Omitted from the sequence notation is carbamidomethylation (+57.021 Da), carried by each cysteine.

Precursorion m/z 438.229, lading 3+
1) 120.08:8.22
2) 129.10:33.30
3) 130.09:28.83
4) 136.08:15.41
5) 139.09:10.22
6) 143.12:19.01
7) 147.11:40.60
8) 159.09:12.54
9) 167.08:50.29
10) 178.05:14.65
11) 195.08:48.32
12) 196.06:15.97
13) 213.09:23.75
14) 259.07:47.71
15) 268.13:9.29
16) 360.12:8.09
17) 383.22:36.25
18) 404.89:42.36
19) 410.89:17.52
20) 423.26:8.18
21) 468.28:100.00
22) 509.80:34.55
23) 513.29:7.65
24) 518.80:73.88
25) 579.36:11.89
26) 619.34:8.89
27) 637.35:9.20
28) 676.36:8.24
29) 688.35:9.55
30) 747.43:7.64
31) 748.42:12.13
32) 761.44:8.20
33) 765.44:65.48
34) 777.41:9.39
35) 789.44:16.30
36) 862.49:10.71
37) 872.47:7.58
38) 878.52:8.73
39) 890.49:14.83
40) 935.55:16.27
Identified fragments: 129.10 y1-H2O; 130.09 y1-NH3; 136.08 immonium Y; 147.11 y1; 159.09 immonium W; 213.09 b2-CH4SO; 259.07 b2-H2O; 360.12 b3-H2O; 383.22 y5^2; 423.26 y3; 468.28 y7^2; 509.80 y8-H2O^2; 513.29 internal-GLWR; 518.80 y8^2; 579.36 y4; 619.34 internal-LWRY; 748.42 y5-NH3; 765.44 y5; 878.52 y6; 935.55 y7
Top hit: EM(+15.99)TGLWRYLK [almost certain, 99%]
Modifications: oxidation on M2
Molecular formula: C60H93N15O16S
Calculated mass: 1311.6645 Da
Matched intensity: 64%
Neutral mass: 1311.665 Da

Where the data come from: Taxon: Homo sapiens. Peptide fragmentation: HCD.